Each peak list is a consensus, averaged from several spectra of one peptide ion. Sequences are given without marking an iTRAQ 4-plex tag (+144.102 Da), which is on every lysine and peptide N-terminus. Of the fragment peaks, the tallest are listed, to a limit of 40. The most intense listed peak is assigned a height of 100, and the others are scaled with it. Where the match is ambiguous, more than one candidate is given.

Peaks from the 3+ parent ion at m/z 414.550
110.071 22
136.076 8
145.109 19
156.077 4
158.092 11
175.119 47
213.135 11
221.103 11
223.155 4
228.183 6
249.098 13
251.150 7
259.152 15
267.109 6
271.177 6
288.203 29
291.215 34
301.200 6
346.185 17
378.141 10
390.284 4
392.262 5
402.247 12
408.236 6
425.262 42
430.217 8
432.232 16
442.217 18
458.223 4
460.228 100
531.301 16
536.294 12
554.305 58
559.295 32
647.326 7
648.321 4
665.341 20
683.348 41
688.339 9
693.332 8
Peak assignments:
- 175.12: y(1)
- 288.20: y(2)
- 425.26: y(3)
- 213.14: y(3)^2
- 554.31: y(4)
- 683.35: y(5)
- 259.15: b(1)
- 346.19: b(2)
- 460.23: b(3)
- 559.30: b(4)
- 688.34: b(5)
- 158.09: y(1)-NH3
- 271.18: y(2)-NH3
- 408.24: y(3)-NH3
- 536.29: y(4)-H2O
- 665.34: y(5)-H2O
- 442.22: b(3)-H2O
- 432.23: a(3)
- 531.30: a(4)
- 223.16: internal HL-CO
- 249.10: internal EH-H2O
- 251.15: internal HL
- 267.11: internal EH
- 110.07: H immonium
- 145.11: intact tag
Proposed sequence: NSNVEEHLR
Certainty: secure
Modified residues: only the fixed ones
Elemental formula: C48[13C]3H84N17[15N]O18
Share of listed intensity explained: 81%
Bond coverage: 8 of 8

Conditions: Derived from Plasmodium falciparum. MS/MS fragmentation: HCD.